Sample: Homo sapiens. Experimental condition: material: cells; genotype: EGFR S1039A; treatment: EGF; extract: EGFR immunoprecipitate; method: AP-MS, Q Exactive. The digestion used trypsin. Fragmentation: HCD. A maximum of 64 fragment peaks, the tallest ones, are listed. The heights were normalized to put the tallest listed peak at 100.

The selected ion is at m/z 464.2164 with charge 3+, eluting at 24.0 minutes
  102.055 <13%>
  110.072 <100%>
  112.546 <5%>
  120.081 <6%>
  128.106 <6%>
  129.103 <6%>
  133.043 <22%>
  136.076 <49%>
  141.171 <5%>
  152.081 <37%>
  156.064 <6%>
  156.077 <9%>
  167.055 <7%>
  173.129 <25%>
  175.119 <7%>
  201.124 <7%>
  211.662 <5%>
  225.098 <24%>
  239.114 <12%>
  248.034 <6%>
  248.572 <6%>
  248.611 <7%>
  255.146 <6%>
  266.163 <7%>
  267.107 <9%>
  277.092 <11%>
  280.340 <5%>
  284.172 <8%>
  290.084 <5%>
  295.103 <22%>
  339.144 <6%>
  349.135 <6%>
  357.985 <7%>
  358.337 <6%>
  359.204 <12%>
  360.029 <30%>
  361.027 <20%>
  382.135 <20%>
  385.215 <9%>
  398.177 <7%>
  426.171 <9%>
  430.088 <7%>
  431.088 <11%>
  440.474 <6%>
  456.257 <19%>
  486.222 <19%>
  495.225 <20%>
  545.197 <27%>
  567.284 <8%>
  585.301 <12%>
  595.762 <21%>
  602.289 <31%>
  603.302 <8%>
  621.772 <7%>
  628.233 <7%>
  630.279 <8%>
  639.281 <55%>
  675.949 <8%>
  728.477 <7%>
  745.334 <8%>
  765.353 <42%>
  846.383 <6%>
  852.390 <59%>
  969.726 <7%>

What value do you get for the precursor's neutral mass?
1389.627 Da, found by subtracting 1.00728 from the m/z and multiplying the difference by 3.

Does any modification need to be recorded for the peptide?
The answer is no.

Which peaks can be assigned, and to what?
175.119 = y(1) +R, 359.204 = y(3) +SP, 602.289 = y(6) +GGE, 765.353 = y(7) +Y, 852.390 = y(8) +S, 495.225 = y(9)^2 +H, 595.762 = y(12)^2 +GGS, 639.281 = y(13)^2 +S, 201.124 = b(2) +LS, 846.383 = b(9), 255.146 = y(2)-NH3, 486.222 = y(9)-H2O^2, 630.279 = y(13)-H2O^2, 173.129 = a(2), 225.098 = SH internal, 339.144 = GGSH internal, 102.055 = imm. E, 110.072 = imm. H, 136.076 = imm. Y

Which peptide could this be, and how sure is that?
LSGGSHSYGGESPR
Reliability: firm
Lower-ranked matches: -

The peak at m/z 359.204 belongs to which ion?
m/z 359.204 is identified as y(3), representing the last 3 residues (SPR), charge 1+.